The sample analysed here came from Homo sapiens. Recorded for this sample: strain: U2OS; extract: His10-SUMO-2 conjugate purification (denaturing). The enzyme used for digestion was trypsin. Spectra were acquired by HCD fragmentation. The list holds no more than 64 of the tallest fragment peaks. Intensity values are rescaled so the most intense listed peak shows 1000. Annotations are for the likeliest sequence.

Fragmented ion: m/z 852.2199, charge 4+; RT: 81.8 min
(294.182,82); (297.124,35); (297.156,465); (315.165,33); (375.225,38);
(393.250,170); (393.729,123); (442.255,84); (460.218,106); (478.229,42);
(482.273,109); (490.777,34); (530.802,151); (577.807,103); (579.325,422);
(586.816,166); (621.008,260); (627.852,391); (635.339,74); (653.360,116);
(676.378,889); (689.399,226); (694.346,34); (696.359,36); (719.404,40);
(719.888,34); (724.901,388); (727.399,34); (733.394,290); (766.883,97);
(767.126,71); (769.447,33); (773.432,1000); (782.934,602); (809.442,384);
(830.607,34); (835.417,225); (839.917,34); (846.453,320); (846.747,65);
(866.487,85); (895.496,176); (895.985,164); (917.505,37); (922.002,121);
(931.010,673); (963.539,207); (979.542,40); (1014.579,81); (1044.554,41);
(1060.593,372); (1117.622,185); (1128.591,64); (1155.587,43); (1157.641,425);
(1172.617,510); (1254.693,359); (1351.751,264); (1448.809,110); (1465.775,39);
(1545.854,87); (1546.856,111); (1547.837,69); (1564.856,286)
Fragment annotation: int(PPV) (294.18), int(PQA) (297.16), int(PPVV) (393.25), y8^2 (482.27), y9^2 (530.80), b10-H2O^2 (577.81), y10^2 (579.33), b10^2 (586.82), b17^3 (621.01), y11^2 (627.85), b11^2 (635.34), b18^3 (653.36), y12^2 (676.38), y13^2 (724.90), b13^2 (733.39), y14^2 (773.43), b14^2 (782.93), b7 (846.45), y7 (866.49), b16^2 (895.50), b17-H2O^2 (922.00), b17^2 (931.01), y8 (963.54), b18^2 (979.54), b9 (1044.55), y9 (1060.59), y21^2 (1117.62), b10-NH3 (1155.59), y10 (1157.64), b10 (1172.62), y11 (1254.69), y12 (1351.75), y13 (1448.81), y14 (1545.85), b14-H2O (1546.86), b14-NH3 (1547.84), b14 (1564.86)
Proposed peptide: [+43.0058]-DHRPALLPTQPPVVPQAPPPPPPPPQQQPIR [0.99]
Backbone bonds with an ion: 15 of 30
Source protein: RNA-binding protein 33 (RBM33, Q96EV2)
Residues: 303-333
Organism: Homo sapiens
Observed mass: 3404.850 Da
Residues whose order the peaks leave open: D1-L7, P8-T9, P12-V13, P15-Q16, P25-R31